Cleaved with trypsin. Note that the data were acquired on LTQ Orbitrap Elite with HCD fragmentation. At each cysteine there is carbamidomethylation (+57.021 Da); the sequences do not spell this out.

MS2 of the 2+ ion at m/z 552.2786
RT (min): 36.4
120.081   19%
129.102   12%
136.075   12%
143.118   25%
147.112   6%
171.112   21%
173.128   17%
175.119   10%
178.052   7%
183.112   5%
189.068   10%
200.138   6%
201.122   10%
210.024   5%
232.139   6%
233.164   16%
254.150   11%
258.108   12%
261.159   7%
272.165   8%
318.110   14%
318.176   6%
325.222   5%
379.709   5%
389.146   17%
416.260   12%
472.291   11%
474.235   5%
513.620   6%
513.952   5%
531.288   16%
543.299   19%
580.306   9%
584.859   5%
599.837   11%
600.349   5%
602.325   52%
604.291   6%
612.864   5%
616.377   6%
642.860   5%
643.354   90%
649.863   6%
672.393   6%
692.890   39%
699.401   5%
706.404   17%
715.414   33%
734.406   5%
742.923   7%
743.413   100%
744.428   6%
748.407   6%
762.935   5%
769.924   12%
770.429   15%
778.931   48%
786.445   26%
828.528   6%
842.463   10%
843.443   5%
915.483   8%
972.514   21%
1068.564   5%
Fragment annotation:
y1	175.119
b2	189.068
y2	232.139
GEA internal	258.108
b3	318.110
b4	389.146
y4	416.260
y5	531.288
y6	602.325
y7	715.414
y8	786.445
y9	915.483
y10	972.514
ID: MGEAIADALGR
Estimated confidence: 99%
Also possible: none
Bonds covered: 9 of 10